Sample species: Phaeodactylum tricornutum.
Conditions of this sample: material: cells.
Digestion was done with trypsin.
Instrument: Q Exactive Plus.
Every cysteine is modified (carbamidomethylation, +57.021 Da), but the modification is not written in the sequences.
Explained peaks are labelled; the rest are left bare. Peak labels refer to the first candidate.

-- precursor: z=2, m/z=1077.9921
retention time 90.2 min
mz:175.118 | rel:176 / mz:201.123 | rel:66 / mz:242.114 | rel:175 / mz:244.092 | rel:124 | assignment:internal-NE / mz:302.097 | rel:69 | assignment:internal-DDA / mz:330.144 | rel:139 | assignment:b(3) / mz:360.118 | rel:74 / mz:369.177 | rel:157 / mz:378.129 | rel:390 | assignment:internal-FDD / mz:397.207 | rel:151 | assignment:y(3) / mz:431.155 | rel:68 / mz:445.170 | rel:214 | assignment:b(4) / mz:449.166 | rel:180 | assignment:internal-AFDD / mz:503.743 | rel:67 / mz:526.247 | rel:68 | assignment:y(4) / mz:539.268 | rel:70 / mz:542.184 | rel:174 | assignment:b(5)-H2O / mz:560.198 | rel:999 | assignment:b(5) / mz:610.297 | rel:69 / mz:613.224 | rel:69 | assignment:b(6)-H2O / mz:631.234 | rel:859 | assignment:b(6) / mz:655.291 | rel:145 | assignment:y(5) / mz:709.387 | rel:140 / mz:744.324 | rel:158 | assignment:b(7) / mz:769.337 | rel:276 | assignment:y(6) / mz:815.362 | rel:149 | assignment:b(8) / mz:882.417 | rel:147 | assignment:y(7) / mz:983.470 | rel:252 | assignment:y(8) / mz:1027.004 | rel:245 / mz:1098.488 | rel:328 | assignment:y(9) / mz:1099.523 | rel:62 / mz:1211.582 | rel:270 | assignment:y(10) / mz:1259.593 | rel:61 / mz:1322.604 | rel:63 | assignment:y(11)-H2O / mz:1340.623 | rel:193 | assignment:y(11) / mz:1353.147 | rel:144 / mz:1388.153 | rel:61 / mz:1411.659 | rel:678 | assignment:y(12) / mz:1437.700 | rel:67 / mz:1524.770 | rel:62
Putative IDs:
1. [-17.0265]-QAFDDAIAELDTLNEESYK | 99%
Chemical formula: C94H139N21O37
Calculated monoisotopic mass: 2153.9641 Da
Mass error: +2.6 ppm
Matched intensity: 78%
Bond coverage: 14 of 18
Organism: Phaeodactylum tricornutum